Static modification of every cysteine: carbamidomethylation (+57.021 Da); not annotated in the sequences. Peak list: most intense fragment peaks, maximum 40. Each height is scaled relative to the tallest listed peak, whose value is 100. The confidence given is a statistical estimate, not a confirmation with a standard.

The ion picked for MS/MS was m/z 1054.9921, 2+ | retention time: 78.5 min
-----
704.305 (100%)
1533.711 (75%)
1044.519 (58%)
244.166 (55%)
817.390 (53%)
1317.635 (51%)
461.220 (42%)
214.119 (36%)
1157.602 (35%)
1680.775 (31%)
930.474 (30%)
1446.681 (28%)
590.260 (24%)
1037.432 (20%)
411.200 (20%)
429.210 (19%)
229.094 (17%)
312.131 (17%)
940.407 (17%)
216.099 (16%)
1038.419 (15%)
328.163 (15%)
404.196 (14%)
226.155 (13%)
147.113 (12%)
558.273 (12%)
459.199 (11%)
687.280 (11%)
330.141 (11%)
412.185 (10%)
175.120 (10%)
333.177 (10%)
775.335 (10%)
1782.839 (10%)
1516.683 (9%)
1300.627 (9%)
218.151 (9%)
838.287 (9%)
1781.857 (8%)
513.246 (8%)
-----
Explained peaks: 147.11: y1+ +K, 244.17: y2+ +P, 404.20: y3+ +C, 461.22: y4+ +G, 590.26: y5+ +E, 704.31: y6+ +N, 817.39: y7+ +I, 930.47: y8+ +L, 1044.52: y9+ +N, 1157.60: y10+ +L, 1317.64: y11+ +C, 1446.68: y12+ +E, 1533.71: y13+ +S, 1680.78: y14+ +F, 214.12: b2+ +VN, 328.16: b3+ +N, 429.21: b4+ +T, 226.16: y2-H2O+, 687.28: y6-NH3+, 1516.68: y13-NH3+, 411.20: b4-H2O+, 412.19: b4-NH3+, 558.27: b5-H2O+, 775.34: b7-NH3+, 216.10: int NT, 229.09: int NN, 312.13: int NNT-H2O, 330.14: int NNT
Candidate: VNNTFSECLNLINEGCPK
Match confidence: firm
Mods: only the fixed ones; Elemental formula: C88H141N25O31S2; Calculated mass: 2107.9667 Da; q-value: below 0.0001; Protein: Cytoskeleton-associated protein 2 (CKAP2, Q8WWK9); Protein's organism: Homo sapiens; Neutral mass: 2107.970 Da; Residues the ladder does not order: V1-N2

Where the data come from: Sample species: Homo sapiens. Conditions of this sample: time: 7 h; method: label-free. Enzymatic digestion was performed using trypsin. The fragments were produced by HCD.